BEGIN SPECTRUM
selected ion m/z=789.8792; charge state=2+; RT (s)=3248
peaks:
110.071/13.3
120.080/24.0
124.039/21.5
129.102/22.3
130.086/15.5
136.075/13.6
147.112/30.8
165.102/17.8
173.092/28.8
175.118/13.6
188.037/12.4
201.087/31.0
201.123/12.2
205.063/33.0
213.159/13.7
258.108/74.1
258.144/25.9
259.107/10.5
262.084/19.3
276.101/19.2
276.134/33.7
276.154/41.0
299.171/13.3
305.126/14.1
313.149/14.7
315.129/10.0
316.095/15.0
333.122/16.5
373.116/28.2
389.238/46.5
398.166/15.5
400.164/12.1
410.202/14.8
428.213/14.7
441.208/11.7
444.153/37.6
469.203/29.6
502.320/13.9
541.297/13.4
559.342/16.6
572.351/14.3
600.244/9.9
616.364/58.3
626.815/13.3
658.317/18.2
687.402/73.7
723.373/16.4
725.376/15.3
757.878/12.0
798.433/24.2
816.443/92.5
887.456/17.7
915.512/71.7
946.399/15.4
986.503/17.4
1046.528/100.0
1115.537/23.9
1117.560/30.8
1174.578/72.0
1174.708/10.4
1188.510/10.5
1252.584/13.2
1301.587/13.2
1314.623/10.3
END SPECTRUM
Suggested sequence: AEGMGAM[Oxidation]VEAGGLLEK
Probability correct: 0.75
Also possible: AEGM[Oxidation]GAMVEAGGLLEK - 0.20
The site of the modification is ambiguous.
From protein: Apolipoprotein B receptor (APOBR, Q0VD83)
Position in protein: 865-880
Organism: Homo sapiens
Peak labels under the best match:
- 147.112: y1
- 276.154: y2
- 389.238: y3
- 502.320: y4
- 559.342: y5
- 616.364: y6
- 687.402: y7
- 816.443: y8
- 915.512: y9
- 201.087: b2
- 258.108: b3
- 129.102: y1-18
- 130.086: y1-17
- 258.144: y2-18
- 798.433: y8-18
- 600.244: b7-64
- 173.092: a2
- 757.878: parent-64^2+
- 276.101: internal-GAM[Oxidation]
- 299.171: internal-AGGL
- 315.129: internal-EAGG

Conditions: Material from Homo sapiens was analysed. Recorded for this sample: clinical group: histologically normal; time: adult; material: CD8+ T cells; extract: basic reversed-phase peptide fractionation; method: basic reversed-phase fractionation, LTQ Orbitrap Elite; fraction: 08. The digesting enzyme was trypsin. Which fragmentation method? HCD.